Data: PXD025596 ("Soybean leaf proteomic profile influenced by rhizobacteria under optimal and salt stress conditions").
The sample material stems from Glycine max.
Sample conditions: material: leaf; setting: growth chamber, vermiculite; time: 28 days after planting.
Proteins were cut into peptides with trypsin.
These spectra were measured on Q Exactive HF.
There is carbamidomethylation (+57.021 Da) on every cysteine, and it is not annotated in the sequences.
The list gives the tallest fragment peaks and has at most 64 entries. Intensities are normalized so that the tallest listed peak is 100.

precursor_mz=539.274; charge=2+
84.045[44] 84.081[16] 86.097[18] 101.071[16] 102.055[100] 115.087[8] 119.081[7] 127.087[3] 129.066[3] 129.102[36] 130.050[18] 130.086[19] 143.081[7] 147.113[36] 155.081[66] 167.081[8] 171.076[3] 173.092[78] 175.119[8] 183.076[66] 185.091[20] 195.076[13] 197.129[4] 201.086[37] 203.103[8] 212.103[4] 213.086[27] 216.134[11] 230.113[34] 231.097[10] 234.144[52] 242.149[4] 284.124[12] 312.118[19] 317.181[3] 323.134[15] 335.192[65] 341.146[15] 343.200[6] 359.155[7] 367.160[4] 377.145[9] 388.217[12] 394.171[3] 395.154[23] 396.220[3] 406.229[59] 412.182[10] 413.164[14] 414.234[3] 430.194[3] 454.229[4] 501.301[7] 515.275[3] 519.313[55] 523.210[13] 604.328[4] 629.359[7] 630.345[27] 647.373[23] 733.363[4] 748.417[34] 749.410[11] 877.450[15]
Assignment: EAETQLATSK
Estimated probability: 99%
Molecular formula: C44H76N12O19; Monoisotopic mass: 1076.5350 Da; Matched intensity: 76%; Bonds covered: 8 of 9; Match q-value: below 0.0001
Peaks accounted for: y1 at 147.113 | y2 at 234.144 | y3 at 335.192 | y4 at 406.229 | y5 at 519.313 | y6 at 647.373 | y7 at 748.417 | b2 at 201.086 | y1-H2O at 129.102 | y1-NH3 at 130.086 | y2-H2O at 216.134 | y3-H2O at 317.181 | y4-H2O at 388.217 | y5-H2O at 501.301 | y6-H2O at 629.359 | y6-NH3 at 630.345 | b2-H2O at 183.076 | b3-H2O at 312.118 | b4-H2O at 413.164 | a1 at 102.055 | a2 at 173.092 | internal-ET-CO at 203.103 | internal-TQ-H2O at 212.103 | internal-ET-H2O at 213.086 | internal-TQ at 230.113 | internal-ET at 231.097 | internal-QL at 242.149 | internal-ETQ-H2O at 341.146 | internal-TQL at 343.200 | internal-ETQ at 359.155 | internal-TQLA at 414.234 | internal-AETQ at 430.194 | immonium E-H2O at 84.045 | immonium K-NH3 at 84.081 | immonium L/I at 86.097 | immonium Q at 101.071